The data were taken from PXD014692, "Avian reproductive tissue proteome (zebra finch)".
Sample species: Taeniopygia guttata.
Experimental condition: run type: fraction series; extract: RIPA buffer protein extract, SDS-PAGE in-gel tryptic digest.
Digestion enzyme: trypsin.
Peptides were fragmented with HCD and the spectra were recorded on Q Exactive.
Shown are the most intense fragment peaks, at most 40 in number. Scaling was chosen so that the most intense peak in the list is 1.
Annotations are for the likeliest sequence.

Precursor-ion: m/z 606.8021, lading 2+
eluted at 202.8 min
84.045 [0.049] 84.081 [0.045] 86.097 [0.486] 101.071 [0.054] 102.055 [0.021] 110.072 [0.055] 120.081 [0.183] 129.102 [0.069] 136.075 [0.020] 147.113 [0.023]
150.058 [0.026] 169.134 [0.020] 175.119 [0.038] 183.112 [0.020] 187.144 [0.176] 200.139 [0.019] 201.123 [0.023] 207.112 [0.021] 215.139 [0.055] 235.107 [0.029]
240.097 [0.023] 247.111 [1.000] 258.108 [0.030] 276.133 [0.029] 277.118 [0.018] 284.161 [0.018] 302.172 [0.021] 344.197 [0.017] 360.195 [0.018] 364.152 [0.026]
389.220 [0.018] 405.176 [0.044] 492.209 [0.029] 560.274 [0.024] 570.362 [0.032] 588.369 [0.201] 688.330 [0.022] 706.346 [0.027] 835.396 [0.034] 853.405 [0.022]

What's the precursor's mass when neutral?
1211.590 Da, the result of (m/z minus 1.00728) times 2.

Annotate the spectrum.
150.058 is y1, 247.111 is y2, 360.195 is y3, 215.139 is b2, 302.172 is b3, 706.346 is b6, 853.405 is b7, 284.161 is b3-H2O, 560.274 is b5-H2O, 688.330 is b6-H2O, 835.396 is b7-H2O, 187.144 is a2, 183.112 is LS-H2O internal, 201.123 is LS internal, 207.112 is SF-CO internal, 235.107 is SF internal, 240.097 is EQ-H2O internal, 258.108 is EQ internal, 276.133 is QF internal, 277.118 is FE internal, 364.152 is SFE internal, 389.220 is QFL internal, 405.176 is FEQ internal, 492.209 is SFEQ internal, 84.045 is imm E-H2O, 86.097 is imm L/I, 101.071 is imm Q, 102.055 is imm E, 120.081 is imm F

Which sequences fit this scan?
TLSFEQFLPM
Confidence in the match: high

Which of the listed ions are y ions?
y1, y2 and y3.